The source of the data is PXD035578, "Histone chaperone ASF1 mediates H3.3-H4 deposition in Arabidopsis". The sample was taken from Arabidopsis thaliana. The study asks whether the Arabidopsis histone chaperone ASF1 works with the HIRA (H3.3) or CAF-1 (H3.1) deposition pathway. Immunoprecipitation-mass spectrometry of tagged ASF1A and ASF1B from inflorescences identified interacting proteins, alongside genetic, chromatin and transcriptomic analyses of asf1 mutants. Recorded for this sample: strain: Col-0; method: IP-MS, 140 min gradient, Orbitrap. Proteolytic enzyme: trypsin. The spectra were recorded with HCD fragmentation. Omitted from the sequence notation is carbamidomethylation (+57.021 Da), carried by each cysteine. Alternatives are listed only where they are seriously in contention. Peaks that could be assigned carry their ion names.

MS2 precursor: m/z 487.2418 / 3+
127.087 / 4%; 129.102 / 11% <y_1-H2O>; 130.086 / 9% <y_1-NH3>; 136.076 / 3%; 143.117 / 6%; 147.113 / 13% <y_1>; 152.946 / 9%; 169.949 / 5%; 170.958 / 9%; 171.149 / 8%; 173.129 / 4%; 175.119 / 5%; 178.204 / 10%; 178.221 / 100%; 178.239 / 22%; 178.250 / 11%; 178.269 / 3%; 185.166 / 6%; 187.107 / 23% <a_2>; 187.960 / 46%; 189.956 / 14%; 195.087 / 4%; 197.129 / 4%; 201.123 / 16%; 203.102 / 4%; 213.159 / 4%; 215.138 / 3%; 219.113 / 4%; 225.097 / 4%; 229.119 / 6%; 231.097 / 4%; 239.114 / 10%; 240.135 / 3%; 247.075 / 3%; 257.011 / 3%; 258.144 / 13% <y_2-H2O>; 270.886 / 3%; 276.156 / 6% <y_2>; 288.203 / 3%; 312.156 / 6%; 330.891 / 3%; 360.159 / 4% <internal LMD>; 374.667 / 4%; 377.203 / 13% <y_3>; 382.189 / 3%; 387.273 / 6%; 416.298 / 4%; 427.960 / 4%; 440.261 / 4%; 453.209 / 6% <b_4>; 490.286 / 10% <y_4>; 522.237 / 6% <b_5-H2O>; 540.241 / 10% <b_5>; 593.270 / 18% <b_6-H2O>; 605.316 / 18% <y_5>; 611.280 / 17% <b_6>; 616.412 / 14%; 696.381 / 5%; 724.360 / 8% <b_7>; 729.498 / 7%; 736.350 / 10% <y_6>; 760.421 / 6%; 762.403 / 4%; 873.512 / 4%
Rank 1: DVTHSALMDLTEK
Assignment confidence: very high
Not ruled out: none found
Chemical formula: C61H102N16O23S; Calculated mass: 1458.7024 Da; Error: +0.8 ppm; Share of listed intensity explained: 32%